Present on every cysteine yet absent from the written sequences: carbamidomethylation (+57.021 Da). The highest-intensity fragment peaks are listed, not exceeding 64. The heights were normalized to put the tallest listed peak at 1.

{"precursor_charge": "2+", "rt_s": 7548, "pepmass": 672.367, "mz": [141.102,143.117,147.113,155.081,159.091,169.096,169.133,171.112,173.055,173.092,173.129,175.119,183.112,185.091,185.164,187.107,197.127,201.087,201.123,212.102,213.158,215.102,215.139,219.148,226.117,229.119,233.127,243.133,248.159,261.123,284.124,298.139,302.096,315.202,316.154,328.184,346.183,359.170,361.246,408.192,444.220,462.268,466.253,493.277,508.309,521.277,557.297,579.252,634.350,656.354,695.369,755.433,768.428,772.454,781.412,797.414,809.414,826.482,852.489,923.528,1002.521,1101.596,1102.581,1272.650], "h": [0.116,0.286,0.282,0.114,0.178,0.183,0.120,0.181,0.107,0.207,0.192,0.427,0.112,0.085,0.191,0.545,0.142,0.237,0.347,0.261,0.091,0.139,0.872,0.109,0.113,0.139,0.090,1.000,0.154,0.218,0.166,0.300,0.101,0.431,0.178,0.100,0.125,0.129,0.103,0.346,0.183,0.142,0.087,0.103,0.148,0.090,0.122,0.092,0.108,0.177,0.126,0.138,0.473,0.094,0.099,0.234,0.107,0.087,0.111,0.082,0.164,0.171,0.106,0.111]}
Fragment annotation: y1 147.113; a2 215.139; b2 243.133; y2 248.159; y3 361.246; int(FPY) 408.192; y4 508.309; int(PYFI) 521.277; y6 768.428; y8 1002.521; y9 1101.596
Sequence: IEVSFPYFITK (confidence 99%)
Matched intensity: 30%
Protein: GTP cyclohydrolase FolE2 2 (folE2-2, Q1LK35)
Protein positions: 103-113
Precursor neutral mass: 1342.719 Da

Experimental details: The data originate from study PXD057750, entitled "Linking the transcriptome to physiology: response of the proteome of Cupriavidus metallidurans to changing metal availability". The sample under study is from Cupriavidus metallidurans CH34. Conditions of this sample: medium: Tris-buffered mineral salt medium with sodium gluconate. Peptides were generated by digestion with trypsin. Instrument: Orbitrap Exploris 480; fragmentation: HCD.